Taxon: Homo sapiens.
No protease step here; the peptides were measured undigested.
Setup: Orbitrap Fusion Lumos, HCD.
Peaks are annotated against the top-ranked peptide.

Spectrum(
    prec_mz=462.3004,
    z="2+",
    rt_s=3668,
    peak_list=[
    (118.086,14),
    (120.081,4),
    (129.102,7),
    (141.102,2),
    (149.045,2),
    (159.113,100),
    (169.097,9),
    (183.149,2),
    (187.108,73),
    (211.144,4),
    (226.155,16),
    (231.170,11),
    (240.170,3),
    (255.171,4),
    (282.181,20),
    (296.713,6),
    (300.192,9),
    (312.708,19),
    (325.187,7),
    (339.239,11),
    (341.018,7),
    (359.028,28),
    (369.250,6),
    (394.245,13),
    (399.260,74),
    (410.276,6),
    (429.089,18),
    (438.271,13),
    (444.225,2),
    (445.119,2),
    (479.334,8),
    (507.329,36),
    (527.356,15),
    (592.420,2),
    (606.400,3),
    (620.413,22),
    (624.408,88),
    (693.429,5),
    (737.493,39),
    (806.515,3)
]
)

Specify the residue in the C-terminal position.
V, that is, valine.

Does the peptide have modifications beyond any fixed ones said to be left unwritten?
No modifications to list.

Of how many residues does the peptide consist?
The peptide is 9 residues long.

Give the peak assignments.
118.086 is y1, 231.170 is y2, 399.260 is y4, 527.356 is y5, 624.408 is y6, 312.708 is y6(2+), 737.493 is y7, 369.250 is y7(2+), 187.108 is b2, 300.192 is b3, 693.429 is b7, 806.515 is b8, 169.097 is b2-H2O, 282.181 is b3-H2O, 507.329 is b5-H2O, 159.113 is a2, 183.149 is int(LP-CO), 211.144 is int(LP), 226.155 is int(PK), 339.239 is int(LPK), 394.245 is int(PKPA), 410.276 is int(KPAL)

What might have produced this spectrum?
1. SVLPKPALV - confident, 99%

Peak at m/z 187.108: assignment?
The ion b2 accounts for m/z 187.108: the first 2 residues (SV), charge 1+.